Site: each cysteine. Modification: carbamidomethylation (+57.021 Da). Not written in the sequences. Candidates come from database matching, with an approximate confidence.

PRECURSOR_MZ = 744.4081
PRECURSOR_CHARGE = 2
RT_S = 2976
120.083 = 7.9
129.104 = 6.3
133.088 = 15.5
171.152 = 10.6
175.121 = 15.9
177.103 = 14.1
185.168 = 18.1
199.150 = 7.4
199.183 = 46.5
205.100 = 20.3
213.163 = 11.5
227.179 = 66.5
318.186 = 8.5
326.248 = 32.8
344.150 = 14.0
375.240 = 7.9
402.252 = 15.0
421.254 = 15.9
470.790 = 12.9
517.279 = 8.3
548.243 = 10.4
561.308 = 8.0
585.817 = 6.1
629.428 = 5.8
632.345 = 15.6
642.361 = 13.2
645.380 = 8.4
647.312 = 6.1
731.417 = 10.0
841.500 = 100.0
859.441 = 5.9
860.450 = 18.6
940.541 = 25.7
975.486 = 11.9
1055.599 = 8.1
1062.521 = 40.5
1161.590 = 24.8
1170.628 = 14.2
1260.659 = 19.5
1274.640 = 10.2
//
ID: GFLDDVPVKDINR - very high
Elemental formula: C66H106N18O21
Theoretical neutral mass: 1486.7780 Da
Mass error: +15.9 ppm
Bond coverage: 9 of 12
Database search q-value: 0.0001
Order not fixed by the main ion series: G1-F2, P7-V8, I11-N12
Ions assigned:
841.500 → y7
205.100 → b2
175.121 → y1
421.254 → y7++
402.252 → y3
1170.628 → y10
177.103 → a2
344.150 → int(LDD)
642.361 → y11++
470.790 → y8++
548.243 → b5
318.186 → b3
645.380 → y5
517.279 → y4
1055.599 → y9
120.083 → imm. F
585.817 → y10++
647.312 → b6

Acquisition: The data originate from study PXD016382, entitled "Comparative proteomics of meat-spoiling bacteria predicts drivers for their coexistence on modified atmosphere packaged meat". Conditions of this sample: material: bacterial cells; medium: meat simulation medium; time: exponential growth phase. The digest was prepared with trypsin. Peptides were fragmented with HCD and the spectra were recorded on Q Exactive HF-X.